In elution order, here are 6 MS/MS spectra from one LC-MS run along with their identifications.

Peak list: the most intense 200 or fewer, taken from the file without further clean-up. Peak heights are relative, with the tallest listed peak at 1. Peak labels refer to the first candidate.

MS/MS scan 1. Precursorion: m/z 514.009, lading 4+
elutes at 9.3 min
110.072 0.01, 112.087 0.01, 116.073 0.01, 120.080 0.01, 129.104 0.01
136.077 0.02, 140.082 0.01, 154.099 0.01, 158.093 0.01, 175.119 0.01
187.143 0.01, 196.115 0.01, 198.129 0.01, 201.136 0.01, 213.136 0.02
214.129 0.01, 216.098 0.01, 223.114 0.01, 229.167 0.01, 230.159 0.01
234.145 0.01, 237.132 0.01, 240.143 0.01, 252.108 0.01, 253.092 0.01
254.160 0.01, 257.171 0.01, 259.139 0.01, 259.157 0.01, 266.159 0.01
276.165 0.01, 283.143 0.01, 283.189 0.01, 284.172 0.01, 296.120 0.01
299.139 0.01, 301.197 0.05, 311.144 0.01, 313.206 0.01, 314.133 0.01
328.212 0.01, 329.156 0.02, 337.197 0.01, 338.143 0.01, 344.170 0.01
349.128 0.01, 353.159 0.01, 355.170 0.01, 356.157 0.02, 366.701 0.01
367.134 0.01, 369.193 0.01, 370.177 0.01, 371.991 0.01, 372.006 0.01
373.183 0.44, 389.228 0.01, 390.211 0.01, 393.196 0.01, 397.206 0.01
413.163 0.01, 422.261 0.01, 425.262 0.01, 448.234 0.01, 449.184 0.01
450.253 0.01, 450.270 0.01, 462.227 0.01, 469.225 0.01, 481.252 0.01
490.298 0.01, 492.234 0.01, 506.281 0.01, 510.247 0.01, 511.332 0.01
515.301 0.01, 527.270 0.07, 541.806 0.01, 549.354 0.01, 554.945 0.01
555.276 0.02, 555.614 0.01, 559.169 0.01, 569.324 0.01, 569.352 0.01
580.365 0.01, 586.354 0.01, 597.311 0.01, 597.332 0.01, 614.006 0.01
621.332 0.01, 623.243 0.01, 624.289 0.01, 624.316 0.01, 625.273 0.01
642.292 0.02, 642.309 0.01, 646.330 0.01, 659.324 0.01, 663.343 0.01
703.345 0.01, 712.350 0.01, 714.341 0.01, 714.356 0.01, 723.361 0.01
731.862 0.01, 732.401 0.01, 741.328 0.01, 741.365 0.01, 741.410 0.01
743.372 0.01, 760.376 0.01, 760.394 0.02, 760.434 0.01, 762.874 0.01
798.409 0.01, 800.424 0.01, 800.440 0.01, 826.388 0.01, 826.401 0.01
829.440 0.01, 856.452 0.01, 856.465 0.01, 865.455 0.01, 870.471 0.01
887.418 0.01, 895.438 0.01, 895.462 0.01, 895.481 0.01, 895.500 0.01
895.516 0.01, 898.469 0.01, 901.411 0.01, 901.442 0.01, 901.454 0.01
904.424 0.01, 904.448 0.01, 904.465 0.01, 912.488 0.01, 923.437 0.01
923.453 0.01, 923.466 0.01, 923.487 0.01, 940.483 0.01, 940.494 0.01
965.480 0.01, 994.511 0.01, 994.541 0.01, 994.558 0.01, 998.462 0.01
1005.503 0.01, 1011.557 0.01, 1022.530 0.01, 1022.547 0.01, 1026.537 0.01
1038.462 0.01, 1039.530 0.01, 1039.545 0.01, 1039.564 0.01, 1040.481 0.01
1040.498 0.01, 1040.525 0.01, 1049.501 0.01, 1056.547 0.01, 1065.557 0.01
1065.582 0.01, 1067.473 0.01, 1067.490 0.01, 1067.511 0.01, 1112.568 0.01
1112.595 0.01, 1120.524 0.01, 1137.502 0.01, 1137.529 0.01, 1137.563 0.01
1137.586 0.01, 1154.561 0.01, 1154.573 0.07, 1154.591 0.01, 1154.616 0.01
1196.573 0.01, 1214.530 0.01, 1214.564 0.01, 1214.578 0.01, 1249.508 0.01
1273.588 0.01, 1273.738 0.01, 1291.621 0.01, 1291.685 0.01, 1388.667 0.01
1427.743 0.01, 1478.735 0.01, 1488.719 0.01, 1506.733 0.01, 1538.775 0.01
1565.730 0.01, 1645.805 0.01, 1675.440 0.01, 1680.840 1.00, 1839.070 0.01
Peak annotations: y1 +R = 175.119, y2 +T = 276.165, y3 +N = 390.211, y4 +H = 527.270, y5 +D = 642.292, y6 +V = 741.365, y7 +Y = 904.424, y8 +Y = 1067.490, y9 +F = 1214.564, y11^2+ +GR = 714.341, y13 +PR = 1680.840, b3 +RTD = 373.183, b13^3+ = 555.276, y1-NH3 = 158.093, y2-NH3 = 259.139, y4-NH3 = 510.247, y5-H2O = 624.289, y5-NH3 = 625.273, y6-H2O = 723.361, b2-H2O = 240.143, b3-H2O = 355.170, b3-NH3 = 356.157, b13-H2O = 1645.805, a2 = 230.159, int. RG = 214.129, int. NT = 216.098, int. HN = 252.108, int. DH = 253.092, int. PR = 254.160, int. FY-CO = 283.143, int. TDP-H2O = 296.120, int. FY = 311.144, int. TDP = 314.133, int. HNT = 353.159, int. DHN = 367.134, int. DPR = 369.193, imm(H) = 110.072, imm(R-NH3) = 112.087, imm(F) = 120.080, imm(Y) = 136.077, b13^3+ M+1 = 555.614
ID: RTDPRGRFYYVDHNTR (high, 90%)
Formula: C89H133N31O26; Explained intensity: 74%; Species: Homo sapiens; Observed mass: 2052.007 Da

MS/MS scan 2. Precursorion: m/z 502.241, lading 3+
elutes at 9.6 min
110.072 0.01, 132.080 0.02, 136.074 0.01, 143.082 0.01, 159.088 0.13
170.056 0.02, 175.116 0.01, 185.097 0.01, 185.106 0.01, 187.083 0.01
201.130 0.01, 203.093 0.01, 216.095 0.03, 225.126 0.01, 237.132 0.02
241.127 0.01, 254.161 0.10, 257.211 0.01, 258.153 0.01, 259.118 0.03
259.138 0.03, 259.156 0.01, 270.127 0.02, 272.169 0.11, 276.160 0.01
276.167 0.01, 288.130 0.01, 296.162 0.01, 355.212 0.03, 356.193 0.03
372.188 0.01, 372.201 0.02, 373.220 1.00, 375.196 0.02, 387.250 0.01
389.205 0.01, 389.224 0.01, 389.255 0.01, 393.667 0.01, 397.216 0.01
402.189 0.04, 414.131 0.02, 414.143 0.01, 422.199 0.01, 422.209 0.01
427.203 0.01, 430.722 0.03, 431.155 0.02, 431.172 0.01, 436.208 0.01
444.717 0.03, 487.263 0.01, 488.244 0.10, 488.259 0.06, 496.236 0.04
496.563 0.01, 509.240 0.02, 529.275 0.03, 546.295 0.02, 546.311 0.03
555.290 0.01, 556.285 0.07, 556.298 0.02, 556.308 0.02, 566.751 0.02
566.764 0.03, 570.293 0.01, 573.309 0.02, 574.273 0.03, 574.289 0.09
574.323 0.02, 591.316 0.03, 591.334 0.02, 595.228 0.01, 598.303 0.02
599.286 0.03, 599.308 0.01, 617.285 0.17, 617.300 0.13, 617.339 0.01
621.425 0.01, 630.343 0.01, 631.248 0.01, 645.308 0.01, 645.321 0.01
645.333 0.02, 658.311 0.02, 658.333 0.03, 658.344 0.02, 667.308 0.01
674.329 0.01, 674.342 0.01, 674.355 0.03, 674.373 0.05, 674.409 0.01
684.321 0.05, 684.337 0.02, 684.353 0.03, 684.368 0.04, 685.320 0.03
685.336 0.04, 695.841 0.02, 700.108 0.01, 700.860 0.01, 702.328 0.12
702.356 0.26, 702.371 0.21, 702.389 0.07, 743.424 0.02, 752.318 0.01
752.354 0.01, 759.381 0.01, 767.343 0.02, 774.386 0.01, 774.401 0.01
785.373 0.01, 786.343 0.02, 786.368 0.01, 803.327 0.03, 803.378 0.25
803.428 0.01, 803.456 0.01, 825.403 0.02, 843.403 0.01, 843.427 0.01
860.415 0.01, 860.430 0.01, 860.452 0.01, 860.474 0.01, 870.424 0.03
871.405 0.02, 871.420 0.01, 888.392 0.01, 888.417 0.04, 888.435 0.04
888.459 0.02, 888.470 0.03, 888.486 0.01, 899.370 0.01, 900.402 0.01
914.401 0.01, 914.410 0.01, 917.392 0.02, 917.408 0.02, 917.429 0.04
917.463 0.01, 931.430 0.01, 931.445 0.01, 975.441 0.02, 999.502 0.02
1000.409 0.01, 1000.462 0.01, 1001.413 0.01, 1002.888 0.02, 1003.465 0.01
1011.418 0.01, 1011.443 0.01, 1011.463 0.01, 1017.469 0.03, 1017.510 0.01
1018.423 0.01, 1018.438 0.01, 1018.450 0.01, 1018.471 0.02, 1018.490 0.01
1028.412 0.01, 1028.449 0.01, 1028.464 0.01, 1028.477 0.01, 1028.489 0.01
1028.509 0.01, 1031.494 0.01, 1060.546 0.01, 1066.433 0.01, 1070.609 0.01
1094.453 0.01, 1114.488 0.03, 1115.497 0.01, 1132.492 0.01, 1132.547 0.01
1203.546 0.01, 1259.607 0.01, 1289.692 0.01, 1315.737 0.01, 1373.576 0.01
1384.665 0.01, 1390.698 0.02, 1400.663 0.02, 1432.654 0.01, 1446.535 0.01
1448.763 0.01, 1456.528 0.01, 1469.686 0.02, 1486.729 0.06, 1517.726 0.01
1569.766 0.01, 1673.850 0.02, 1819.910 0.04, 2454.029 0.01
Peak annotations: y2 +RT = 276.167, y3 +P = 373.220, y4 +D = 488.244, y5 +E = 617.285, y6 +W = 803.378, y6^2+ = 402.189, y7 +Q = 931.430, y10^2+ +RTT = 645.321, y11 +T = 1390.698, y11^2+ = 695.841, b2 +NT = 216.095, b3 +R = 372.201, b4^2+ +T = 237.132, b5 +T = 574.289, b6 +Q = 702.356, b7 +W = 888.435, b7^2+ = 444.717, b8 +E = 1017.469, b8^2+ = 509.240, b9 +D = 1132.492, b9^2+ = 566.751, y2-H2O = 258.153, y2-NH3 = 259.138, y3-H2O = 355.212, y3-NH3 = 356.193, y5-H2O = 599.286, y6-H2O = 785.373, y6-NH3 = 786.343, y6-NH3^2+ = 393.667, y7-NH3 = 914.401, b5-H2O = 556.285, b6-H2O = 684.337, b6-NH3 = 685.336, b7-H2O = 870.424, b7-NH3 = 871.405, b7-NH3^2+ = 436.208, b8-H2O = 999.502, b8-NH3 = 1000.462, b9-H2O = 1114.488, b11-H2O^2+ = 684.321, a5 = 546.295, a6 = 674.355, a7 = 860.430, precursor-H2O^3+ = 496.236, precursor-NH3^3+ = 496.563, int. PR = 254.161, int. WED = 431.155, int. RTTQ = 487.263, b7-H2O M+1 = 871.420, b9-H2O M+1 = 1115.497
ID: NTRTTQWEDPRT (very high, 99%)
Formula: C62H97N21O23; Explained intensity: 52%; Species: Homo sapiens; Observed mass: 1503.701 Da

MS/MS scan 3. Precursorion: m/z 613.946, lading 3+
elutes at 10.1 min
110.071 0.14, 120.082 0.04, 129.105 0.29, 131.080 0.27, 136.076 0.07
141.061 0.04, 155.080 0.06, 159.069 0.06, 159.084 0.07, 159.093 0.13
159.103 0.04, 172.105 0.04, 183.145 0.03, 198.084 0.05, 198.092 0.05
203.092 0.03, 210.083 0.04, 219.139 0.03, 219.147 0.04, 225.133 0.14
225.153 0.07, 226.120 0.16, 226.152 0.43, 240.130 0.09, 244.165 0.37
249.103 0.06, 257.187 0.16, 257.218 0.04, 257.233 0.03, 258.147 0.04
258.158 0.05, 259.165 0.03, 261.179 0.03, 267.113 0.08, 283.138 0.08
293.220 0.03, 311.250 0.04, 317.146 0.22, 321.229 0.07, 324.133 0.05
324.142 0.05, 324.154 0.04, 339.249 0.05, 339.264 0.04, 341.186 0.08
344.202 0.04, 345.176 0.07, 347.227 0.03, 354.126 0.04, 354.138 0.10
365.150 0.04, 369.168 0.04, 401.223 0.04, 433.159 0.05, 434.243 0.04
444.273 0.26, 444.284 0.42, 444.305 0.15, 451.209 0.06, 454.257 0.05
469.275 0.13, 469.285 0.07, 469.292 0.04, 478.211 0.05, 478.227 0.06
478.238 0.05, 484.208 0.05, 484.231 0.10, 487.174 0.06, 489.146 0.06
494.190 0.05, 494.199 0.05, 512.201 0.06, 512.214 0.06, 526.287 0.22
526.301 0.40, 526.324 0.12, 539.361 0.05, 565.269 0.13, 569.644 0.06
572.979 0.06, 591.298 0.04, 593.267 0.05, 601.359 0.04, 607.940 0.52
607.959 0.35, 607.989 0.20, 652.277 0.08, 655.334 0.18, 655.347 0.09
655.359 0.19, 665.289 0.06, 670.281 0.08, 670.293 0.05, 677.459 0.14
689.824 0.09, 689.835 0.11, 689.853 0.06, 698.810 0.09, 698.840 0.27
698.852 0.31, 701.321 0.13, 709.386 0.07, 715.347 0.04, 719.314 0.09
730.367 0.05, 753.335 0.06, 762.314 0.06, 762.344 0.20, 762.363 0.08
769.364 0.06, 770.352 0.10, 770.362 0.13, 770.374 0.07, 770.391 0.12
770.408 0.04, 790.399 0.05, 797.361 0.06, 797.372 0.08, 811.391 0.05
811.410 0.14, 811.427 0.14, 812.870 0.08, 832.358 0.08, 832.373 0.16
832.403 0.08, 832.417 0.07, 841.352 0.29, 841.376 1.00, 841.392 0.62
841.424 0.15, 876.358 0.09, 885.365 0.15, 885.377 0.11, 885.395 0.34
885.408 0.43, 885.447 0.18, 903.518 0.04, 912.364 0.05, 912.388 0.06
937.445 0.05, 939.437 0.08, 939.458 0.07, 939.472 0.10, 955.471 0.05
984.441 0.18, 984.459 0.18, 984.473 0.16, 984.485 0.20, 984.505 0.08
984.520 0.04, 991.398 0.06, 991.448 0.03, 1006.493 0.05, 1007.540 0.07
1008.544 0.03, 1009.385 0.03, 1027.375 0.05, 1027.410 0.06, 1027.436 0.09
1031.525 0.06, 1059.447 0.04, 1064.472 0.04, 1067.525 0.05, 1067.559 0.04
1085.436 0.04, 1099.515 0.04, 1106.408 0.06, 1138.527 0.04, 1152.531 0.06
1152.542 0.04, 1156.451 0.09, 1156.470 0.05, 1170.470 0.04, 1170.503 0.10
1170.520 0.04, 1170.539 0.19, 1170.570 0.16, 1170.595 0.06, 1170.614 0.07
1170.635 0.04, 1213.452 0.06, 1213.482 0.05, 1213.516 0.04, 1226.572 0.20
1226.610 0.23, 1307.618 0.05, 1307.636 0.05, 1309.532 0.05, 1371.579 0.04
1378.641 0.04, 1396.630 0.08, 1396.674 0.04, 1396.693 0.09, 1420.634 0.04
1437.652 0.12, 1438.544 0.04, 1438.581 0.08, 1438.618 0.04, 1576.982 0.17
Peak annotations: y2 +PK = 244.165, y4 +PQ = 469.275, y5 +G = 526.301, y6 +E = 655.347, y7 +D = 770.362, y8 +D = 885.395, y9 +V = 984.459, y10 +W = 1170.539, y11 +H = 1307.618, y13^2+ +SE = 762.344, y14^2+ +T = 812.870, y15^2+ +G = 841.376, b4 = 317.146, b7 +SEH = 670.281, b9^2+ +WV = 478.211, y1-H2O = 129.105, y2-H2O = 226.152, y7-NH3 = 753.335, y9-NH3^2+ = 484.231, y10-H2O = 1152.531, y15-H2O^2+ = 832.373, b3-H2O = 198.084, b7-H2O = 652.277, a2 = 131.080, precursor-H2O^3+ = 607.940, int. GPQ = 283.138, int. SEH = 354.138, imm(H) = 110.071, imm(W) = 159.093
ID: GTGTSEHWVDDEGPQPK (very high, 99%)
Formula: C78H114N22O30; Explained intensity: 29%; Species: Homo sapiens; Observed mass: 1838.816 Da

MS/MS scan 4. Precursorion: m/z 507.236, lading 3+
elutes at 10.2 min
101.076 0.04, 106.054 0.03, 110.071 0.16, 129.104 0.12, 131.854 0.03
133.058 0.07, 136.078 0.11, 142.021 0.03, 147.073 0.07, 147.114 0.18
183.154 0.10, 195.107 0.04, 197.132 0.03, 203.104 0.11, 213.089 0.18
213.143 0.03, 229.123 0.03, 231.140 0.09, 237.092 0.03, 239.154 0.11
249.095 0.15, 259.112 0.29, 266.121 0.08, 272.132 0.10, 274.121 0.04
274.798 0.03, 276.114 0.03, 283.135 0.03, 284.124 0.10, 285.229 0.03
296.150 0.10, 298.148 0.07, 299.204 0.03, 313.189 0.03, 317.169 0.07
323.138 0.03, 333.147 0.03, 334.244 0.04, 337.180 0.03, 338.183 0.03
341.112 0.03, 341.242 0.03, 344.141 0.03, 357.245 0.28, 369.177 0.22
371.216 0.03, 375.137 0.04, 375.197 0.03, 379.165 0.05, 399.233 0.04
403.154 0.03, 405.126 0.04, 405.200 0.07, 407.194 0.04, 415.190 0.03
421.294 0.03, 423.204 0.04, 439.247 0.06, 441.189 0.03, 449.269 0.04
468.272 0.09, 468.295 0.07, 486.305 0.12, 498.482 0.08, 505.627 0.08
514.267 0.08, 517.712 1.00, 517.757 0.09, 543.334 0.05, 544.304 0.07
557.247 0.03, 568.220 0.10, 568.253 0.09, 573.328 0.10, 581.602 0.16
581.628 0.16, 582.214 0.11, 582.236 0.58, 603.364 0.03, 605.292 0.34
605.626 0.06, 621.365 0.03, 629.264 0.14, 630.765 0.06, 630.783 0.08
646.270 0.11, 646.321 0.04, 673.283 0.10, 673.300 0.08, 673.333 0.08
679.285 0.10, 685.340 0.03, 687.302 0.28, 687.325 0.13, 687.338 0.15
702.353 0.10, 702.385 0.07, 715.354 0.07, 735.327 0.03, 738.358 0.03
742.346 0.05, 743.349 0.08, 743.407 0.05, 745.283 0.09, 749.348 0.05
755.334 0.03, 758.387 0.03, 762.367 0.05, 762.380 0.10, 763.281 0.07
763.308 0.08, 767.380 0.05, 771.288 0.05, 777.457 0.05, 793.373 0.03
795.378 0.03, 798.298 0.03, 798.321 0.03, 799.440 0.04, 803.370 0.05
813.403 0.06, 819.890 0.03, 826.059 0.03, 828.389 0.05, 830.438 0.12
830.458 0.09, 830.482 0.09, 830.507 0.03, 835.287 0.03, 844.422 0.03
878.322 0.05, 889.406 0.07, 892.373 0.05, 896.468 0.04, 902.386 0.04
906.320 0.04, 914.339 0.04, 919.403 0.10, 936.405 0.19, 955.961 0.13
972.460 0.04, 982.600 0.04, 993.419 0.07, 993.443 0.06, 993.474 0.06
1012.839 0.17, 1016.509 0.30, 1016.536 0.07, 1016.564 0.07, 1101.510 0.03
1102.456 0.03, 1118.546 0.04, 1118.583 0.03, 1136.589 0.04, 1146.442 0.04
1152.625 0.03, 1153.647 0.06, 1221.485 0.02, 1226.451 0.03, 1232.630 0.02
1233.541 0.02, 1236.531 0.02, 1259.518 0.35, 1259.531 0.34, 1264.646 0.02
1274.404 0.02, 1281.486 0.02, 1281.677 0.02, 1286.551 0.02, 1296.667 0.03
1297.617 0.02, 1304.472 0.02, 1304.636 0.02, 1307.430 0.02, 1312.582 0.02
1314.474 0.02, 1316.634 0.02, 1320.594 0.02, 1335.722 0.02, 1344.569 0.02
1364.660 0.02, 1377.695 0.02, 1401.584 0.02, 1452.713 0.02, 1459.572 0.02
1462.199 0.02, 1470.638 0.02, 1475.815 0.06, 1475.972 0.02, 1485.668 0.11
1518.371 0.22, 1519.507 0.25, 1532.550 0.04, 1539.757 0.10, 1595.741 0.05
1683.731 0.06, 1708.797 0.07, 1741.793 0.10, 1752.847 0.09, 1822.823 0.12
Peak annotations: y1 +K = 147.114, y3 +PI = 357.245, y4 +E = 486.305, b2 +RD = 272.132, b3 +C = 375.137, b4^2+ +R = 266.121, b5 +D = 646.270, b7 +WS = 919.403, b8^2+ +D = 517.712, b9^2+ +E = 582.236, b10^2+ +P = 630.765, b11^2+ +I = 687.302, y1-H2O = 129.104, y4-H2O = 468.272, y8-NH3 = 972.460, y11-H2O^2+ = 673.300, b5-NH3 = 629.264, b7-NH3 = 902.386, b9-NH3 = 1146.442
ID: RDCRDWSDEPIK (very high, 98%)
Formula: C63H98N20O22S; Explained intensity: 23%; Species: Homo sapiens; Observed mass: 1518.686 Da

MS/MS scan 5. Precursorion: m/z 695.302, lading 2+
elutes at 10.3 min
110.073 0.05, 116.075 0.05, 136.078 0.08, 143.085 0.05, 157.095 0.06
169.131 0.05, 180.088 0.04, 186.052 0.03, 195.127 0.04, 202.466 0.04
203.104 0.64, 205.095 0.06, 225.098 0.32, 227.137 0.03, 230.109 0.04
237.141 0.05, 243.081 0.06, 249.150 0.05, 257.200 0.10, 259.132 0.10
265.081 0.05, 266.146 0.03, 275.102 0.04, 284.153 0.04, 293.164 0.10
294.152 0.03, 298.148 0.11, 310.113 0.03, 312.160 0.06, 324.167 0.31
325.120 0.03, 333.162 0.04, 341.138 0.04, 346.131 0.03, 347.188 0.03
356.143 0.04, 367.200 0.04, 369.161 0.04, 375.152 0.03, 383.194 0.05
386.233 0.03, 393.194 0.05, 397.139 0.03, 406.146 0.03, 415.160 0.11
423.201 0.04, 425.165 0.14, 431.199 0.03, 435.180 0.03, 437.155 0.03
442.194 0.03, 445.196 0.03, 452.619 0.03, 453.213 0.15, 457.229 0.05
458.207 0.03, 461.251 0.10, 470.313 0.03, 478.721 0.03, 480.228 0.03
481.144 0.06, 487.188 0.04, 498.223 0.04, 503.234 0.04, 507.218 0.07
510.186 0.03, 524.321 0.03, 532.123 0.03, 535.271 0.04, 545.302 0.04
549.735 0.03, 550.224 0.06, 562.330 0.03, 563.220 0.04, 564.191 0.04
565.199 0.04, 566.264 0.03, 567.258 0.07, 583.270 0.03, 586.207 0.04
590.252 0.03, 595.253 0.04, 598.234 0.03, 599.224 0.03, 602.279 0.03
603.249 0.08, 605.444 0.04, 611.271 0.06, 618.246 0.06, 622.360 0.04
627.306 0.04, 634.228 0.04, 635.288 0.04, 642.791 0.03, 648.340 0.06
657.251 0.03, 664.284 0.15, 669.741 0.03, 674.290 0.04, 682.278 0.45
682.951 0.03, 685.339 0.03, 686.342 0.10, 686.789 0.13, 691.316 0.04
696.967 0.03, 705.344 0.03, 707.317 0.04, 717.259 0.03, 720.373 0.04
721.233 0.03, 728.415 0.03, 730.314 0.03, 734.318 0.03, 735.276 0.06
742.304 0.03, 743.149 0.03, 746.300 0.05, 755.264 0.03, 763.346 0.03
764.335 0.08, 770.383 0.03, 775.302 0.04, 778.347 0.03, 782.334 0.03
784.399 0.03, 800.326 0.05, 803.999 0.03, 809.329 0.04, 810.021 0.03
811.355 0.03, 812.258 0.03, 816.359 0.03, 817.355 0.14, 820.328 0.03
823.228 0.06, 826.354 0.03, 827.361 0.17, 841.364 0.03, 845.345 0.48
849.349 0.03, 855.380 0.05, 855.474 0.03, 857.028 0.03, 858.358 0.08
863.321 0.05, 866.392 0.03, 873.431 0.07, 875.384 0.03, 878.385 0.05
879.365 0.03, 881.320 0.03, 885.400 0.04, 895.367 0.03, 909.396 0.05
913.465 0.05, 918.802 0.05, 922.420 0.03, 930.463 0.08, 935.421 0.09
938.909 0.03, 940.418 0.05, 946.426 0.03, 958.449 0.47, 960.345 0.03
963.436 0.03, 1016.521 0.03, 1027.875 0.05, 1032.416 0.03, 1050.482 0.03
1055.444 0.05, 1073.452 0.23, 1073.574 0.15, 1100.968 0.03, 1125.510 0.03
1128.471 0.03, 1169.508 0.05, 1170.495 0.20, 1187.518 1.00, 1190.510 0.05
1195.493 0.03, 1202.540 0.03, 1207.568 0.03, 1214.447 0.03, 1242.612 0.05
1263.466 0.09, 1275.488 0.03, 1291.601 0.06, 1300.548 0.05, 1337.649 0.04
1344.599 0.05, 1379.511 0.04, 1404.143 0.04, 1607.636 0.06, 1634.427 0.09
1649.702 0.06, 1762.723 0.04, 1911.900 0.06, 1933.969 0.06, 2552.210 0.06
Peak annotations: y2 +PS = 203.104, b2 +SH = 225.098, b3 +V = 324.167, b4 +E = 453.213, b5 +N = 567.258, b6 +D = 682.278, b7 +Y = 845.345, b8 +I = 958.449, b9 +D = 1073.452, b10 +N = 1187.518, b11^2+ +P = 642.791, y4-NH3 = 415.160, y6-NH3 = 691.316, b5-NH3 = 550.224, b6-H2O = 664.284, b7-H2O = 827.361, b8-H2O = 940.418, b9-H2O = 1055.444, b10-H2O = 1169.508, b10-NH3 = 1170.495, a7 = 817.355, precursor-NH3^2+ = 686.789, int. HVEN = 480.228, int. DYID = 507.218, imm(H) = 110.073, imm(Y) = 136.078
ID: SHVENDYIDNPS (very high, 99%)
Formula: C58H84N16O24; Explained intensity: 42%; Species: Homo sapiens; Observed mass: 1388.589 Da

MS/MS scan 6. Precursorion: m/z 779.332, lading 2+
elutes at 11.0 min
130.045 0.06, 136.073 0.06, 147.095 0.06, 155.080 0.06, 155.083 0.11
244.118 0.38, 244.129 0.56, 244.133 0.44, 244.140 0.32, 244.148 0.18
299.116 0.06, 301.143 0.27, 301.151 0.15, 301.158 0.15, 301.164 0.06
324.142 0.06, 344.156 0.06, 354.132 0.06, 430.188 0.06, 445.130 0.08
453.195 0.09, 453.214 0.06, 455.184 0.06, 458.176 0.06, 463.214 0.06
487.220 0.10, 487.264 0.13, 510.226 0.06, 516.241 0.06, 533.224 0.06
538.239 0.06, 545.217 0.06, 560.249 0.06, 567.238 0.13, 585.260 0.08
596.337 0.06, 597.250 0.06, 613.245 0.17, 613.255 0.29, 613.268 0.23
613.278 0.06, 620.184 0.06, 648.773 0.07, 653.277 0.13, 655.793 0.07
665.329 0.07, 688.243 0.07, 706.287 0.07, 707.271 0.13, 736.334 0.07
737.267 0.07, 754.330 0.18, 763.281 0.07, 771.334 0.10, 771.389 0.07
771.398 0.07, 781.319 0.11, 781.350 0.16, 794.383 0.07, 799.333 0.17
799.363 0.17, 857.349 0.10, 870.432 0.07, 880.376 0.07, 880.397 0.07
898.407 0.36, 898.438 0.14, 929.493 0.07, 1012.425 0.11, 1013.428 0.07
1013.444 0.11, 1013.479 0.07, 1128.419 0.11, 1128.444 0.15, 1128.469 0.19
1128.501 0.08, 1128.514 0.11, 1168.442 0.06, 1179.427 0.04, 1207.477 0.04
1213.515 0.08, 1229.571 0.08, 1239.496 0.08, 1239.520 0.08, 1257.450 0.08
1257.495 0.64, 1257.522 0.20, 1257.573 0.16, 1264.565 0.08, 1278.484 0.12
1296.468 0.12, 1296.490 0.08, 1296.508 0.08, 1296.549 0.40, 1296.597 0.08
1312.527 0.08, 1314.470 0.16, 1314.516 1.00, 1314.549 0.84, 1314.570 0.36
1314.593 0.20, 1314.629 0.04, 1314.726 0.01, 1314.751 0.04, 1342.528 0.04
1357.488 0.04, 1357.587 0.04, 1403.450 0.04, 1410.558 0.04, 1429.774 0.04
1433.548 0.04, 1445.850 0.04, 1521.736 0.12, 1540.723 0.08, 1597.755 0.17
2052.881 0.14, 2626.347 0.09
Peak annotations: y2 +PQ = 244.129, y3 +G = 301.151, y4 +E = 430.188, y5 +D = 545.217, b6 = 613.255, b7 +W = 799.333, b8 +V = 898.407, b9 +D = 1013.444, b10 +D = 1128.469, b11 +E = 1257.495, b12 +G = 1314.516, b13^2+ +P = 706.287, y9-NH3^2+ = 533.224, y10-H2O^2+ = 597.250, b7-H2O = 781.319, b8-H2O = 880.397, b11-H2O = 1239.496, b12-H2O = 1296.508, a6 = 585.260, a7 = 771.334, int. TSEH = 455.184, int. HWVD = 538.239
ID: TGTSEHWVDDEGPQ (very high, 98%)
Formula: C65H92N18O27; Explained intensity: 29%; Species: Homo sapiens; Observed mass: 1556.649 Da

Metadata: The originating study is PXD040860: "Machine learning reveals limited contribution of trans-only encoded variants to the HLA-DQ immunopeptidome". Biological source: Homo sapiens. Protease: none. The data come from TripleTOF 5600.